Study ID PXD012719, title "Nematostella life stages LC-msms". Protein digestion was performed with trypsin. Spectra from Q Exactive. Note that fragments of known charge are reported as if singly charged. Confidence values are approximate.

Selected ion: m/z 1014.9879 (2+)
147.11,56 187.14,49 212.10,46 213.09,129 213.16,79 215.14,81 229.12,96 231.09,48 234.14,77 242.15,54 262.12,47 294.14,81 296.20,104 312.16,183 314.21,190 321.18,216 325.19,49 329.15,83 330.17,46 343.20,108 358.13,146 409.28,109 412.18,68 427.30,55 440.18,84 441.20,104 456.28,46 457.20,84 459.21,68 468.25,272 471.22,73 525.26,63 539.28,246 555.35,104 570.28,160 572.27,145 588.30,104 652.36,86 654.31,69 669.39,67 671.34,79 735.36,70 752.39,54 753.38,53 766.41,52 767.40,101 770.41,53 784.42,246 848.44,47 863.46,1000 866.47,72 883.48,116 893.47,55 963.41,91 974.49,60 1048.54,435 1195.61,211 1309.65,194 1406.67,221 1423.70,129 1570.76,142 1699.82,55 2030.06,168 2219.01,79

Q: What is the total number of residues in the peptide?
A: It contains 18 residues.

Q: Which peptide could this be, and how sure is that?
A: ETVEFNNFGQPNLAFSSK, almost certain, 99%

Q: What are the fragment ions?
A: y1 147.11, y2 234.14, y3 321.18, y4 468.25, y5 539.28, y6 652.36, y7 766.41, y8 863.46, y10 1048.54, y11 1195.61, y12 1309.65, y13 1423.70, y14 1570.76, y15 1699.82, b2 231.09, b3 330.17, b4 459.21, y9-NH3 974.49, y13-NH3 1406.67, b2-H2O 213.09, b3-H2O 312.16, b4-H2O 441.20, b8-H2O 963.41, internal PN 212.10, internal VE 229.12, internal FN 262.12, internal PNL 325.19